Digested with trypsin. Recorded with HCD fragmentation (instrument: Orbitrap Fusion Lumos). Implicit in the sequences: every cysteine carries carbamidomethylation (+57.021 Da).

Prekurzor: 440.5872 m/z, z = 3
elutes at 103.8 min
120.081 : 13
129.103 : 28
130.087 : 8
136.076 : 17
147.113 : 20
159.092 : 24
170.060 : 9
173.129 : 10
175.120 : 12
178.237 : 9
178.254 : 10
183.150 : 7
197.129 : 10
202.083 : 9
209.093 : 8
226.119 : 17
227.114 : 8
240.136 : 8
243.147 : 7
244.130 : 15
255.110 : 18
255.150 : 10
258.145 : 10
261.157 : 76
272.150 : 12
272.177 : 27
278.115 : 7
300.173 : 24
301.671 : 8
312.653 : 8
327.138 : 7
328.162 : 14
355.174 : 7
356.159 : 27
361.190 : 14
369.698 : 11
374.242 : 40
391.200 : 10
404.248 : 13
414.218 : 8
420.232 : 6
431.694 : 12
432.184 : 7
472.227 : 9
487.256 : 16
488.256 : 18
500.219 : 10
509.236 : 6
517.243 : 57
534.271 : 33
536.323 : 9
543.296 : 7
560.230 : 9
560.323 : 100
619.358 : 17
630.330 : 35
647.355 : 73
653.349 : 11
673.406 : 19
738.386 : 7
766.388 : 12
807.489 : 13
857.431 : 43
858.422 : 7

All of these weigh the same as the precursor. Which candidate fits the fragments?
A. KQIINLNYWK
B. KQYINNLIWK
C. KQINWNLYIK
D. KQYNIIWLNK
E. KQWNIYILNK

(D)
Matched b and y ions: 1 for A, 4 for B, 1 for C, 7 for D and 3 for E.

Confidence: 99%
Fragment matches:
y1	147.113
y2	261.157
y3	374.242
y4	560.323
y5	673.406
b4	534.271
b5	647.355
y1-H2O	129.103
y1-NH3	130.087
y2-H2O	243.147
y2-NH3	244.130
y4-NH3	543.296
y4-NH3^2	272.150
b2-NH3	240.136
b2-H2O^2	120.081
b4-NH3	517.243
b5-NH3	630.330
a5	619.358
int. IW-CO	272.177
int. YN	278.115
int. IW	300.173
int. YNI	391.200
int. WLN	414.218
immonium Y	136.076
immonium W	159.092